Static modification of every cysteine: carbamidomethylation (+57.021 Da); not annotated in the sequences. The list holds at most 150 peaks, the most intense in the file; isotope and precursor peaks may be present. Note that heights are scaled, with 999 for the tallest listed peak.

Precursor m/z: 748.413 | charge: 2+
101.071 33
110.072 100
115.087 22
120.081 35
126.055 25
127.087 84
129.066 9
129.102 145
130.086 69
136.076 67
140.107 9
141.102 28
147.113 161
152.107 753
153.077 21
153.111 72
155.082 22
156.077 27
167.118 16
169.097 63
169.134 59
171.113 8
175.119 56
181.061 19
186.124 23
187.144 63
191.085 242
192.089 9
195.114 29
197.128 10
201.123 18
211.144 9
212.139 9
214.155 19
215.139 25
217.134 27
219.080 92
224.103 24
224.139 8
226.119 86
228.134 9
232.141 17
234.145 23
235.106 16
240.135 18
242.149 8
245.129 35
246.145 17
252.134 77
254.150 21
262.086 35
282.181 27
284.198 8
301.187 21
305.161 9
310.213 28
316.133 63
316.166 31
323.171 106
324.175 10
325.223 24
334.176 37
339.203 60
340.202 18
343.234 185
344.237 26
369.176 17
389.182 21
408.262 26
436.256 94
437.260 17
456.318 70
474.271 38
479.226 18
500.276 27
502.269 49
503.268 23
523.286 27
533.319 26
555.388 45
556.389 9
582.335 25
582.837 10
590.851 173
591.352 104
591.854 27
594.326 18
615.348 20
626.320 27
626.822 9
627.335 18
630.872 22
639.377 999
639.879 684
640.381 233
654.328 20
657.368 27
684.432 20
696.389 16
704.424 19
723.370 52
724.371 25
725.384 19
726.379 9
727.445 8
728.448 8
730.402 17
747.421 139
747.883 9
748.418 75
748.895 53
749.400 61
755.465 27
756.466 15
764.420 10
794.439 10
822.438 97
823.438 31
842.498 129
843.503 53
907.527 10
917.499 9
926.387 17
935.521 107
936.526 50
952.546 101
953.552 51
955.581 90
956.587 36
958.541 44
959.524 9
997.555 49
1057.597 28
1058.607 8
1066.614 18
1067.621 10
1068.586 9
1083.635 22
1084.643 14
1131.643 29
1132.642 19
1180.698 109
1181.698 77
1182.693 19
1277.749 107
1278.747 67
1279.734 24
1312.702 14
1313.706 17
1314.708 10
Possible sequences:
1. M(+15.99)APPQISAEVLK(+68.03)K | 0.99
Chemical formula: C67H114N16O20S
Monoisotopic mass: 1494.8116 Da
Intensity explained: 60%
Bonds covered: 11 of 12
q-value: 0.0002
Precursor neutral mass: 1494.811 Da
Residues the ladder does not order: M1-A2
Peak identities: 639.377 y11++, 639.879 y11++ 13C, 191.085 a2, 640.381 y11++ 13C2, 343.234 y2, 590.851 y10++, 147.113 y1, 129.102 y1-H2O, 842.498 y7, 1180.698 y10, 1277.749 y11, 323.171 internal PPQ, 591.352 y10++ 13C, 436.256 internal PPQI, 219.080 b2, 955.581 y8, 226.119 internal PQ, 252.134 b3-CH4SO, 1181.698 y10 13C, 748.418 precursor++, 456.318 y3, 130.086 y1-NH3, 1278.747 y11 13C, 169.097 internal AP, 316.133 b3, 339.203 internal PQI, 843.503 y7 13C, 555.388 y4, 956.587 y8 13C, 101.071 Imm-Q, 195.114 internal PP, 141.102 internal AP-CO, 310.213 internal LK(+68.03), 755.465 y6, 523.286 internal PPQIS, 591.854 y10++ 13C2, 533.319 y9-H2O++, 344.237 y2 13C, 582.335 y10-NH3++, 325.223 y2-H2O, 155.082 b2-CH4SO, 1083.635 y9, 684.432 y5, 654.328 b6, 214.155 internal QI-CO, 1182.693 y10 13C2, 1066.614 y9-NH3, 594.326 internal PPQISA, 201.123 internal IS, 437.260 internal PPQI 13C, 167.118 internal PP-CO, 756.466 y6 13C, 1084.643 y9 13C, 324.175 internal PPQ 13C, 582.837 y10-NH3++ 13C, 1067.621 y9-NH3 13C, 192.089 a2 13C, 556.389 y4 13C, 242.149 internal QI

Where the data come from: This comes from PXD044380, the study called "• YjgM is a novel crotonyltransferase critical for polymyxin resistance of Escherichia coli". Sampled organism(s): Escherichia coli. Recorded for this sample: material: whole-cell protein; genotype: wild type; extract: crotonyl-lysine peptide enrichment. Protein digestion was performed with trypsin. Mass spectrometer Q Exactive, fragmentation HCD.